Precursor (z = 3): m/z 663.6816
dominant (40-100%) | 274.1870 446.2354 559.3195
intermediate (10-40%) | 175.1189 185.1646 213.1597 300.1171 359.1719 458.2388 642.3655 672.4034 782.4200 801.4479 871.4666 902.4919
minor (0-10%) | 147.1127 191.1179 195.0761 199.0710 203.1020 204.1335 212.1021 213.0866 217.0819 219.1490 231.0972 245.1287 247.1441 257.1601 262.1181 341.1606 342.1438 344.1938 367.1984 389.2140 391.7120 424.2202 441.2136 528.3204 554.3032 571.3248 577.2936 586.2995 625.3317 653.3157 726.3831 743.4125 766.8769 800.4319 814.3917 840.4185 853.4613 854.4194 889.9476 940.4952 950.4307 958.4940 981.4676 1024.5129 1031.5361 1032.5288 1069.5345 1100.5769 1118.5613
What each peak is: 175.1189 y1, 274.1870 y2, 389.2140 y3, 446.2354 y4, 559.3195 y5, 672.4034 y6, 801.4479 y7, 902.4919 y8, 1031.5361 y9, 1118.5613 y10, 212.1021 b2, 359.1719 b3, 458.2388 b4, 571.3248 b5, 642.3655 b6, 743.4125 b7, 800.4319 b8, 871.4666 b9, 958.4940 b10, 257.1601 y2-NH3, 586.2995 y11-H2O^2, 195.0761 b2-NH3, 341.1606 b3-H2O, 342.1438 b3-NH3, 441.2136 b4-NH3, 554.3032 b5-NH3, 625.3317 b6-NH3, 726.3831 b7-NH3, 782.4200 b8-H2O, 853.4613 b9-H2O, 940.4952 b10-H2O, 1069.5345 b11-H2O, 185.1646 int(VL-CO), 199.0710 int(SE-H2O), 203.1020 int(ET-CO), 213.0866 int(ET-H2O), 213.1597 int(VL), 217.0819 int(SE), 219.1490 int(FV-CO), 231.0972 int(ET), 245.1287 int(PF), 247.1441 int(FV), 344.1938 int(PFV), 528.3204 int(PFVLA)
Top candidate: NPFVLATGASETEILGDVR
Reliability: 98%
Mods: none
Error: +0.8 ppm
Matched intensity: 84%
Backbone bonds with an ion: 17 of 18

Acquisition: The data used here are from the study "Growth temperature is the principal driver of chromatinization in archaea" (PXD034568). The sample: organism: Methanomassiliicoccus luminyensis; strain: DSM 25720; material: cells; extract: whole cell extract; time: 10 days growth. The proteins had been digested by trypsin. The spectra come from Q Exactive, and fragmentation was by HCD.